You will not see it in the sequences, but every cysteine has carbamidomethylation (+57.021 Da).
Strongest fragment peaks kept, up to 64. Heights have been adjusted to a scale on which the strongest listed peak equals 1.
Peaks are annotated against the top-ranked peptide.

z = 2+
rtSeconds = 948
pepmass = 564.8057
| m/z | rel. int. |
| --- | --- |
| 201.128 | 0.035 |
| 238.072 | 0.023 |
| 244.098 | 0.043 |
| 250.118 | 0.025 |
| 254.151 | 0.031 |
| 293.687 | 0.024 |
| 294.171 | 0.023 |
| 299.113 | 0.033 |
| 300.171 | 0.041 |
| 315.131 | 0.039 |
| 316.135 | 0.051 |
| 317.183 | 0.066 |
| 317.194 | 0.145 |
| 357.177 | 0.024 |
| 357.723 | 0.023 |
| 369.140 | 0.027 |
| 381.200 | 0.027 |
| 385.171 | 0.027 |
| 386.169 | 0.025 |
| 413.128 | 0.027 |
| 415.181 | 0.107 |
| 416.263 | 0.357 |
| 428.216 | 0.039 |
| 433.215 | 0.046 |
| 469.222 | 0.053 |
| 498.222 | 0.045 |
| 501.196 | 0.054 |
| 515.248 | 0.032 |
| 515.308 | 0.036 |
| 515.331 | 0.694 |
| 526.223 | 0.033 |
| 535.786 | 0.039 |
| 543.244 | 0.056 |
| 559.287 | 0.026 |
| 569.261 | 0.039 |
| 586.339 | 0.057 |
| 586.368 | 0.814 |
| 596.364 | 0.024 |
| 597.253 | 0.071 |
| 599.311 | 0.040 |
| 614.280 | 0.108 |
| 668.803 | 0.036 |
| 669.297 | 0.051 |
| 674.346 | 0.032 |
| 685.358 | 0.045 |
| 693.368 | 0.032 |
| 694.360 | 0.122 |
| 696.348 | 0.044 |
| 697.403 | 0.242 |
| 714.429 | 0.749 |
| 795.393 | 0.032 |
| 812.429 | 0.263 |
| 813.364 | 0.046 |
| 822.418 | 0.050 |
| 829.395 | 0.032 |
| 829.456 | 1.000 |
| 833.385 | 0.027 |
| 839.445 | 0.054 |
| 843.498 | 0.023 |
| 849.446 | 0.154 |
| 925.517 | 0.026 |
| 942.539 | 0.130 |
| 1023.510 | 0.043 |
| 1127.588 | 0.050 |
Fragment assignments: 317.19 = y3 +AAR | 416.26 = y4 +V | 515.33 = y5 +V | 586.37 = y6 +A | 293.69 = y6 2+ | 714.43 = y7 +Q | 829.46 = y8 +D | 942.54 = y9 +I | 415.18 = b4 | 543.24 = b5 +Q | 614.28 = b6 +A | 300.17 = y3-NH3 | 697.40 = y7-NH3 | 925.52 = y9-NH3 | 597.25 = b6-NH3 | 795.39 = b8-NH3 | 515.25 = a5 | 315.13 = DQA internal | 357.18 = IDQ internal | 428.22 = IDQA internal
Possible peptides: {"ADIDQAVVAAR": "99%"}
Modifications: none | Chemical formula: C47H81N15O17 | Mass error: +3.0 ppm | Cleavages seen: 7 of 10

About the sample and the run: Proteins were proteolysed with trypsin. Instrument used: timsTOF Pro.